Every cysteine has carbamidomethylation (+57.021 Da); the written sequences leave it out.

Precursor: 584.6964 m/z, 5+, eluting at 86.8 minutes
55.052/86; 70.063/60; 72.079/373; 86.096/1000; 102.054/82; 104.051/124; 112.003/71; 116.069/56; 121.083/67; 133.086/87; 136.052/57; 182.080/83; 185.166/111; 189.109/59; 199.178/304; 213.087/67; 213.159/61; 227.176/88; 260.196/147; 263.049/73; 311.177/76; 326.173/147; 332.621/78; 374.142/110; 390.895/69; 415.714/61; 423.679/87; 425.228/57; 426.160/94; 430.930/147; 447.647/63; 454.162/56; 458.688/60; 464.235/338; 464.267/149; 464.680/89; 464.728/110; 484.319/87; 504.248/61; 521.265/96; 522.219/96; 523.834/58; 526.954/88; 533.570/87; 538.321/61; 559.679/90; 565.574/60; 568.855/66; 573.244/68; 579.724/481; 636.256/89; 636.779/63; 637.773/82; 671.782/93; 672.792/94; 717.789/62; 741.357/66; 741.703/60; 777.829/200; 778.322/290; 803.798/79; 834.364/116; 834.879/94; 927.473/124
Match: EDAFRGDHDDIAPDLVIIPNHGFDLK
Conf.: 90%
Next best: -
Modified residues: none
Theoretical neutral mass: 2918.4199 Da
Precursor mass error: +8.8 ppm
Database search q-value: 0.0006
Protein's organism: Haloferax mediterranei
Measured neutral mass: 2918.446 Da
Order not fixed by the main ion series: E1-D9, P13-D14, V16-I18, N20-D24, L25-K26
Fragment matches: 70.063 is Imm-P; 72.079 is Imm-V; 86.096 is Imm-L/I; 102.054 is a1; 185.166 is int(LV-CO); 199.178 is int(II-CO); 213.087 is int(PD); 213.159 is int(LV); 227.176 is int(II); 260.196 is y2; 415.714 is y7 2+; 464.235 is y8 2+; 522.219 is b9 2+; 538.321 is int(PDLVI); 579.724 is b10 2+; 636.256 is b11 2+; 671.782 is b12 2+; 777.829 is b14 2+; 834.364 is b15 2+; 927.473 is y8

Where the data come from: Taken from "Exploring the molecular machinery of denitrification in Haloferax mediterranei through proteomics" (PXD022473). Sampled organism(s): Haloferax mediterranei ATCC 33500. Experimental condition: strain: R-4 (ATCC 33500); material: membrane fraction (detergent micelles); genotype: wild type; treatment: anaerobic with 50 mM nitrate (denitrifying); time: 6 days anaerobic incubation; medium: 20% salt water with 0.5% yeast extract; extract: Triton X-100 solubilised membrane proteins; method: reversed-phase peptide LC, positive ESI QTOF, Auto MS/MS. Enzymatic digestion was performed using trypsin. Fragmentation method: CID.